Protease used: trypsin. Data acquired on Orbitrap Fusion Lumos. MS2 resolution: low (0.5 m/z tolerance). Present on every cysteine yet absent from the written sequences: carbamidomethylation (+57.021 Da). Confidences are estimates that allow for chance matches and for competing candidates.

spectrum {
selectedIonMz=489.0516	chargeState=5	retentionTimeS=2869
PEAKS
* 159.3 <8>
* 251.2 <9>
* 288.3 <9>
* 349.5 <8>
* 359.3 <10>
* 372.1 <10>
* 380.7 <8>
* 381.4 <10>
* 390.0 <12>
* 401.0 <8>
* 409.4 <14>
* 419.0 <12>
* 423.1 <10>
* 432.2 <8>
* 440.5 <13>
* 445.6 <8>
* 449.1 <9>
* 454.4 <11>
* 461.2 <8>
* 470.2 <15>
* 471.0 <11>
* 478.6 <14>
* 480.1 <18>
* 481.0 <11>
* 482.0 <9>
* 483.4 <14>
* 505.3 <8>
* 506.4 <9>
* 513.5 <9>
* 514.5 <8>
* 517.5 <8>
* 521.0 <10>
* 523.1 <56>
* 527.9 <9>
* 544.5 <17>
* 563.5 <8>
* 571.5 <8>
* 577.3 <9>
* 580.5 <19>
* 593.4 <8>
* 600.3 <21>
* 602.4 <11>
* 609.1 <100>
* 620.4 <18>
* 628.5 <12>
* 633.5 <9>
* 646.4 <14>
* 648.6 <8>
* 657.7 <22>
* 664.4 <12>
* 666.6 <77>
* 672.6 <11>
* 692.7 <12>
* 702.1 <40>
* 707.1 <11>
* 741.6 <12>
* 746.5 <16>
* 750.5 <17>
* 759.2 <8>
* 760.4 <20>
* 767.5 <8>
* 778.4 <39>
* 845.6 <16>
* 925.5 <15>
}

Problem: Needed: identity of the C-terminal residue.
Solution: Lysine, i.e. K.

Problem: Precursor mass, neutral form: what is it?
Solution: The expression (m/z − 1.00728) × 5 evaluates to 2440.222 Da.

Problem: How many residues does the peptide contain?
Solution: Number of residues: 23.

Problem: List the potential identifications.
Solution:
1) GTIHPASNFNADGDAQVLRKAMK, probability 0.99

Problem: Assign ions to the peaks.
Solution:
b8 2+	390.0
b5 or y14 3+	506.4
y9 2+	523.1
b6	577.3
y10 2+	580.5
y11 2+	609.1
y5	633.5
b7	664.4
y12 2+	666.6
y13 2+	702.1
y6	746.5
y14 2+	759.2
b8-H2O	760.4
b8	778.4
y7	845.6
b9	925.5

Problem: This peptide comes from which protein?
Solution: Annexin (ANXA6, A0A6J0UY67), residues 355 to 377.

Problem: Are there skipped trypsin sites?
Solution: Yes: after R19 and K20 (2 in all).

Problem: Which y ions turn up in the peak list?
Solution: y5, y6, y7, y9, y10, y11, y12, y13 and y14.